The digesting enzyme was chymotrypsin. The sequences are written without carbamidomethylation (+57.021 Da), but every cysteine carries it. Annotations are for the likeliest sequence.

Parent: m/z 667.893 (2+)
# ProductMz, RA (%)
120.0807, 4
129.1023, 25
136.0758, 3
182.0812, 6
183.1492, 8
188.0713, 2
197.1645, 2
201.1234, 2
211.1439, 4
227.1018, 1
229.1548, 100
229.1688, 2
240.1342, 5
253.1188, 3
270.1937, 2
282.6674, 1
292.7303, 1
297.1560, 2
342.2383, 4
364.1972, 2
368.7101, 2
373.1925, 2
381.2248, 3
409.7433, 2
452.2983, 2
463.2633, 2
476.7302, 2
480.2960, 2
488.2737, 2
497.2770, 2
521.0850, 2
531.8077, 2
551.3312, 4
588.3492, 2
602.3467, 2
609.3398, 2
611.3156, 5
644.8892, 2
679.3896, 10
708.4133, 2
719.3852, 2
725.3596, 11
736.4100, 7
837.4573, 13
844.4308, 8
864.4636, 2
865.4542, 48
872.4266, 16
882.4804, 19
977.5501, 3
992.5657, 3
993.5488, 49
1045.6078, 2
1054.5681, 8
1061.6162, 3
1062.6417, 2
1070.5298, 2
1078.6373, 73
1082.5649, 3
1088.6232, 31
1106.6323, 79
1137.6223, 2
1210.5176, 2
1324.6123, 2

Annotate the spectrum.
| m/z | ion |
|---|---|
| 229.1548 | y2 +PL |
| 342.2383 | y3 +L |
| 381.2248 | b3 +(pyro)-QLR |
| 480.2960 | b4 +V |
| 551.3312 | b5 +A |
| 679.3896 | b6 +Q |
| 736.4100 | b7 +G |
| 368.7101 | b7^2+ |
| 865.4542 | b8 +E |
| 993.5488 | b9 +K |
| 497.2770 | b9^2+ |
| 1106.6323 | b10 +L |
| 602.3467 | b11^2+ +P |
| 211.1439 | y2-H2O |
| 364.1972 | b3-NH3 |
| 463.2633 | b4-NH3 |
| 719.3852 | b7-NH3 |
| 488.2737 | b9-H2O^2+ |
| 1088.6232 | b10-H2O |
| 452.2983 | a4 |
| 708.4133 | a7 |
| 837.4573 | a8 |
| 1078.6373 | a10 |
| 270.1937 | internal LR |

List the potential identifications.
(pyro)-QLRVAQGEKLPL
Reliability: 0.99